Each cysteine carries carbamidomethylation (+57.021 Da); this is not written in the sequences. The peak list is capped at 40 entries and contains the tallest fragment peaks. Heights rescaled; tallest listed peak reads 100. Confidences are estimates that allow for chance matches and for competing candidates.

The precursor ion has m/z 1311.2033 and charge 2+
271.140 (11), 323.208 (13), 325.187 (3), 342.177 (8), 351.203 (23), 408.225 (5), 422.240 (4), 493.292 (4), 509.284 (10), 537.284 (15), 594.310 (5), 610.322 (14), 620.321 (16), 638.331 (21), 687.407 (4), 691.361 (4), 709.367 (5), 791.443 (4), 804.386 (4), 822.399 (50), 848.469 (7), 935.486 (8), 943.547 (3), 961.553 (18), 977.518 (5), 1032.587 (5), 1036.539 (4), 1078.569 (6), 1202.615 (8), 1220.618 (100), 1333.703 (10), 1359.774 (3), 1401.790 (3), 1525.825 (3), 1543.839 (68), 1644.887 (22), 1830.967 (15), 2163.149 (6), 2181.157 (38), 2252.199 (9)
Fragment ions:
y3	351.203
y4	408.225
y6	610.322
y8	822.399
y9	935.486
y10	1036.539
y12	1220.618
y13	1333.703
y15	1543.839
y16	1644.887
y17	1830.967
y21	2181.157
y22	2252.199
b3	271.140
b9	791.443
b10	977.518
b11	1078.569
b14	1401.790
y8-H2O	804.386
y12-H2O	1202.615
y15-H2O	1525.825
y21-H2O	2163.149
int. GVAP	325.187
int. NGVA	342.177
int. PGPVW	537.284
int. PGPVWT	638.331
Candidate peptides:
1. VNGVAPGPVWTPLIPSTLPDTTGFGK (firm, 99%)
Formula: C122H189N29O35
Calculated mass: 2620.3901 Da
Precursor error: +0.7 ppm
Share of listed intensity explained: 82%
Backbone bonds with an ion: 14 of 25
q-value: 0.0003
Source protein: Oxidoreductase YghA (yghA, A0ABY3ZC41)
Observed mass: 2620.392 Da
Order not fixed by the main ion series: V1-G3, P6-V9, P12-L13, P15-S16, P19-D20, F24-K26

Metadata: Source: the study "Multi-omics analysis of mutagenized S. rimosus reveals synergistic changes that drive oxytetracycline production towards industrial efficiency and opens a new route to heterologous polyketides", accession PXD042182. Species sampled: Streptomyces rimosus subsp. rimosus. The sample: material: cells. The digestion used trypsin. The instrument used was Q Exactive HF. The software merged each recognised isotope cluster into one peak at charge 1.